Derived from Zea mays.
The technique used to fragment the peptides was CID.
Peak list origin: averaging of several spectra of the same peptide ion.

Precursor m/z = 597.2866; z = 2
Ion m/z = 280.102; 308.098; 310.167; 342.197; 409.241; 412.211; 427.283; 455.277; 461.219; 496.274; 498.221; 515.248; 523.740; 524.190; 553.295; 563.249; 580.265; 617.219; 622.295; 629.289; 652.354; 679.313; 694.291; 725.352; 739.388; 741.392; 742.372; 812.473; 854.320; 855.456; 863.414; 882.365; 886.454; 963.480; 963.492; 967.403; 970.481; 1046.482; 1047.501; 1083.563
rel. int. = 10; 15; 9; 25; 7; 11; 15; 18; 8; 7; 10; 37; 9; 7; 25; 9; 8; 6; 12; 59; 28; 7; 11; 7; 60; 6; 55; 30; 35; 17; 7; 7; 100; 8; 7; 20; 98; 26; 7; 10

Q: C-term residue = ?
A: Lysine, symbol K.

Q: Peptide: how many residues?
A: The peptide is 10 residues long.

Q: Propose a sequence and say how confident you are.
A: FC[Carbamidomethyl]FSVGSVYK
Reliability: 99%

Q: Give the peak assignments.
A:
mz,ion
886.45,y8
739.39,y7
515.25,y9-NH3++
652.35,y6
1046.48,y9
553.30,y5
308.10,b2
280.10,a2
523.74,y9++
310.17,y2
409.24,y3
524.19,b4-H2O
496.27,y4
1047.50,y9 iso1

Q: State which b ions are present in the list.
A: b2.

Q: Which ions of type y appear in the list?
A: y2, y3, y4, y5, y6, y7, y8 and y9.

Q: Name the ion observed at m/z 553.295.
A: The identity of the m/z 553.295 peak is y5: the last 5 residues (GSVYK), charge 1+.